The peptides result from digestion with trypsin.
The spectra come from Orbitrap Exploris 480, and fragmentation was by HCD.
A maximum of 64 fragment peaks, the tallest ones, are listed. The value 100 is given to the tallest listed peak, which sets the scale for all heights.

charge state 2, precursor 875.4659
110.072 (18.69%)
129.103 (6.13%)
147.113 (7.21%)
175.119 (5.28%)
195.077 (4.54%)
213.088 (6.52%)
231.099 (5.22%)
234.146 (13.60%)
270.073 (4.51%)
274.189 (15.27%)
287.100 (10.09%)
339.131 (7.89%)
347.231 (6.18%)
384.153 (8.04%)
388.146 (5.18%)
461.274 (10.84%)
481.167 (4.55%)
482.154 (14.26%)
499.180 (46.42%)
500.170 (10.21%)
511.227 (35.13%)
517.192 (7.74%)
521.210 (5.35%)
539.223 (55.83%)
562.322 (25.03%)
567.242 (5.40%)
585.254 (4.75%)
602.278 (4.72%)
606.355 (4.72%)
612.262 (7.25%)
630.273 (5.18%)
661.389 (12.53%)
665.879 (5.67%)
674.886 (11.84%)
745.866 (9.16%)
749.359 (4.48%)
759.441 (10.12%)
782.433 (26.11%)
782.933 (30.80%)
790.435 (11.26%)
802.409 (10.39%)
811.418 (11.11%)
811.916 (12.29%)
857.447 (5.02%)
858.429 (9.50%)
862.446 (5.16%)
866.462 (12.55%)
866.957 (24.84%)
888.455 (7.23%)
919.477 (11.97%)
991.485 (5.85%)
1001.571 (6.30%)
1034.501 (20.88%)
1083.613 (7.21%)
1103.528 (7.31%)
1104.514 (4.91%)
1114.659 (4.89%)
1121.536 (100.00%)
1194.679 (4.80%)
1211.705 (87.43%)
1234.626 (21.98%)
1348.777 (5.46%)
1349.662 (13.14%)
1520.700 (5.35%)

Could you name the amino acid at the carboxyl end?
Residue: lysine (K).

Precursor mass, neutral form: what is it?
1748.917 Da; that is (m/z − 1.00728) times 2.

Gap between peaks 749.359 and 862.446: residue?
The interval measures 113.087 and matches leucine or isoleucine (L/I), residue mass 113.084.

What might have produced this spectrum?
ADGSAHPLLEVRDEIK
Estimated confidence: secure

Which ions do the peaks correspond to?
{"y10": 1211.705, "b6": 539.223, "a6": 511.227, "y14 2+ isotope": 782.933, "y14 2+": 782.433, "p-NH3 2+": 866.957, "H immonium": 110.072, "p-H2O 2+": 866.462, "y11 2+": 674.886, "b15 2+": 802.409, "y6": 759.441, "b14 2+": 745.866, "b5-H2O": 384.153, "y1": 147.113, "y8": 1001.571, "y1-H2O": 129.103, "b10": 991.485, "y11-H2O 2+": 665.879, "y11": 1348.777, "b6-H2O": 521.210, "b9": 862.446, "y9": 1114.659, "y10-NH3": 1194.679, "y10 2+": 606.355, "b8": 749.359}
Likely co-fragmented peptide: ETGNDISDEEVTNLSK (2+), giving b2 231.099, y2 234.146, y3 347.231, y4 461.274, b5 517.192, y5 562.322, b6 630.273, y6 661.389, y7 790.435, y8 919.477, y9 1034.501, y10 1121.536, y11 1234.626